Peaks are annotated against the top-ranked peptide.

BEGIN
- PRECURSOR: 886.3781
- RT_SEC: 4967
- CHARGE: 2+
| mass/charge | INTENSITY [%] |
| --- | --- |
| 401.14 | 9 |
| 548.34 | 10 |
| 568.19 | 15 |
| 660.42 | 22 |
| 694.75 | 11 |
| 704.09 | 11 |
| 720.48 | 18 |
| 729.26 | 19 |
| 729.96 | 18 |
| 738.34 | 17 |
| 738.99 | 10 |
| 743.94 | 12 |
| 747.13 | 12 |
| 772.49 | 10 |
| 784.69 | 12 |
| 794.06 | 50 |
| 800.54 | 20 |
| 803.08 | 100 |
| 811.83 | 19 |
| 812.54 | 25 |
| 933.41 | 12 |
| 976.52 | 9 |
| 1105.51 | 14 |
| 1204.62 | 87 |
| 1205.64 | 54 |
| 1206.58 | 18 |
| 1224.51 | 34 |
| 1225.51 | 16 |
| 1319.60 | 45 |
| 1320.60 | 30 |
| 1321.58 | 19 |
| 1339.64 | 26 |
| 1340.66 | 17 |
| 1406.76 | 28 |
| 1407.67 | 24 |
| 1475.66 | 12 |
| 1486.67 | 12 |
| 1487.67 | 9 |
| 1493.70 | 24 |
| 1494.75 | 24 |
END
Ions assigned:
mz,ion
803.08,b15-H2O^2
1204.62,b11
1205.64,b11 13C
1319.60,b12
1224.51,y11
1320.60,b12 13C
1406.76,b13
1339.64,y12
1493.70,b14
1494.75,b14 13C
1407.67,b13 13C
660.42,b12^2
800.54,y14^2
1340.66,y12 13C
1225.51,y11 13C
568.19,y5
1105.51,b10
933.41,y8
1475.66,b14-H2O
1486.67,y13
743.94,y13^2
704.09,b13^2
548.34,b5
1487.67,y13 13C
976.52,b9
Assignment: ATLFDGSFHEVDSSEM (prob. 0.99)
Modifications: none | Formula: C76H110N18O29S | Theoretical neutral mass: 1770.7407 Da | Error: +0.5 ppm | Share of listed intensity explained: 72% | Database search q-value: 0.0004 | Protein's organism: Mesomycoplasma hyopneumoniae | Measured neutral mass: 1770.742 Da | Cleavage: one end was not made by the enzyme | Residues the ladder does not order: A1-T2, G6-F8, E15-M16

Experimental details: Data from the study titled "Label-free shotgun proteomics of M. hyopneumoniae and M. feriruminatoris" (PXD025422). Species in the dataset: Mesomycoplasma hyopneumoniae 232 and Mycoplasma feriruminatoris. Sample conditions: strain: 232; material: cells; medium: Hayflick medium without glucose with 0.5% sodium pyruvate; time: 48 h growth. Cleaved with trypsin. MS instrument: LTQ Orbitrap Velos | fragmentation: CID. The fragment scans are low resolution (about ±0.5 m/z).